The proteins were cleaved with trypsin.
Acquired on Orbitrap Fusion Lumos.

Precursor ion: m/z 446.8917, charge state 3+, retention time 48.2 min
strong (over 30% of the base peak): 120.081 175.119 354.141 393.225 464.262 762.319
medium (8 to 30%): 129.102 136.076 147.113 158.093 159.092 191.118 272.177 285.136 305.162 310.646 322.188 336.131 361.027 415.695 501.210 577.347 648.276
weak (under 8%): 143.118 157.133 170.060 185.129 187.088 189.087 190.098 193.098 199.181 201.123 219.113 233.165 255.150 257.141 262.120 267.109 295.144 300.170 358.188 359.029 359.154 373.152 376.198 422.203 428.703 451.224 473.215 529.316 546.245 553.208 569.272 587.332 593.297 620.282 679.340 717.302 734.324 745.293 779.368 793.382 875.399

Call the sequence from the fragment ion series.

A precursor at m/z 446.8917 with charge 3+ means a neutral mass of 1337.653 Da.

y series, C-terminal residue first, counted from water plus a proton (19.018):
y1 175.119: +156.101 = R
y2 322.188: +147.069 = F
y3 393.225: +71.037 = A
y4 464.262: +71.037 = A
y5 577.347: +113.085 = L/I
MH+ exceeds the last y ion by 761.31, corresponding to unidentified residues

b series, read from the N-terminus, starting from a proton (1.007):
b ion 354.141: +353.134 = unidentified residues
b ion 501.210: +147.069 = F
b ion 648.276: +147.066 = F
b ion 762.319: +114.043 = N
b ion 875.399: +113.080 = L/I

Partial sequence: [353.134]FFNLAAFR. Any L could be I.

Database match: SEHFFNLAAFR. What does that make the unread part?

Gap 353.134 -> SEH (353.134)
The whole peptide comes to 1337.652 Da, against 1337.653 measured.

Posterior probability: 99%
Assignments:
175.119 y1
322.188 y2
393.225 y3
464.262 y4
577.347 y5
354.141 b3
501.210 b4
648.276 b5
762.319 b6
875.399 b7
158.093 y1-NH3
305.162 y2-NH3
376.198 y3-NH3
336.131 b3-H2O
745.293 b6-NH3
373.152 b6-NH3^2+
189.087 a2
473.215 a4
620.282 a5
734.324 a6
157.133 LA-CO internal
185.129 LA internal
191.118 AF-CO internal
219.113 AF internal
257.141 HF-CO internal
262.120 FN internal
267.109 EH internal
285.136 HF internal
295.144 FF internal
546.245 HFFN internal
120.081 imm. F